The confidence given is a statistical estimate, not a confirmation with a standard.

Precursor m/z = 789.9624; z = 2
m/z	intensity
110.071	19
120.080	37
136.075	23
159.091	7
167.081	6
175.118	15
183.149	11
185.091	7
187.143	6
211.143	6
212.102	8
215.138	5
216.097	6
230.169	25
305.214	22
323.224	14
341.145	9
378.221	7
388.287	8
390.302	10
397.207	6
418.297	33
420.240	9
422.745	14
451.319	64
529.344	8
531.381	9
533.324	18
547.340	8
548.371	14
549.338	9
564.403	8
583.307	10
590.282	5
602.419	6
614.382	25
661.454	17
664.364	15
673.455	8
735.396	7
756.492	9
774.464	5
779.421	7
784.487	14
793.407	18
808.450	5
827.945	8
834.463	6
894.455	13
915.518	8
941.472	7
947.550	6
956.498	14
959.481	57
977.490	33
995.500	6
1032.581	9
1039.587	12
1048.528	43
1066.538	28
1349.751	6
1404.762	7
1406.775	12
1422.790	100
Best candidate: [+304.2071]-LEINFEQLLR (highly likely)
Mods: a TMTpro tag on the N-terminus; Molecular formula: C66[13C]7H120N16[15N]2O20; Calculated monoisotopic mass: 1577.9102 Da; Share of listed intensity explained: 15%; Source protein: Nexilin (Nexn, Q7TPW1); Residues: 305-314; Neutral mass: 1577.910 Da; Stretches of unproven order: I3-N4, F5-E6, Q7-L9
Annotated peaks: 175.118: y1, 529.344: y4, 1032.581: y8, 418.297: b1, 547.340: b2, 774.464: b4, 390.302: a1, 120.080: imm(F), 305.214: intact tag

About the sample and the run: Sample from Mus musculus. The sample: material: chondrocytes; extract: total protein (unenriched); fraction: 01. Proteins were subjected to digestion with trypsin. Tandem mass spectra were obtained on Orbitrap Fusion Lumos.